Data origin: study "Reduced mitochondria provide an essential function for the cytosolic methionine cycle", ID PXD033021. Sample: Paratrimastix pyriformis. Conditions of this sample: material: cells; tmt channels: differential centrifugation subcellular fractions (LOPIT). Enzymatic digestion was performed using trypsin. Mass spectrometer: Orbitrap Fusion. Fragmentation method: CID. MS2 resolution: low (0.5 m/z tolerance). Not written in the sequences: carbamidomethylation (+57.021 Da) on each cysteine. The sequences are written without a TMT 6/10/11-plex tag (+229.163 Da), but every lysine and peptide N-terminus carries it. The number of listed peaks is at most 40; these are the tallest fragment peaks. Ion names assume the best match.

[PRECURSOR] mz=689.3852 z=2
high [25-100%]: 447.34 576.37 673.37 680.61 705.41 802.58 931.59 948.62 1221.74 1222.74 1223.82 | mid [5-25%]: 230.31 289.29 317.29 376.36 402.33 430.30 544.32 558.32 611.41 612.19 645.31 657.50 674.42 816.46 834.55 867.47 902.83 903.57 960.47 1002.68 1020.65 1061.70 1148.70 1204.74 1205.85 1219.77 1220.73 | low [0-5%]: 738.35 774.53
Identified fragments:
- p-H2O++, 680.61
- b6+, 931.59
- y2+, 447.34
- b5+, 802.58
- y6+, 948.62
- b4+, 673.37
- y3+, 576.37
- y4+, 705.41
- y7+, 1061.70
- b7+, 1002.68
- y1+, 376.36
- b1+, 317.29
- b3+, 544.32
- y5+, 834.55
- b2+, 430.30
- a6+, 903.57
- y5-H2O+, 816.46
- a2+, 402.33
- a1+, 289.29
- b4+ isotope, 674.42
- y3-H2O+, 558.32
- a5+, 774.53
Proposed peptides:
1) SLNEEEAK 99%
Modified residues: only the fixed ones; Formula: C53[13C]8H102N12[15N]2O21; Error: +0.4 ppm; Explained intensity: 62%; Protein match: Uncharacterized protein (PAPYR_3173, A0ABQ8US47); Neutral mass: 1376.756 Da; Order not shown by the fragments: none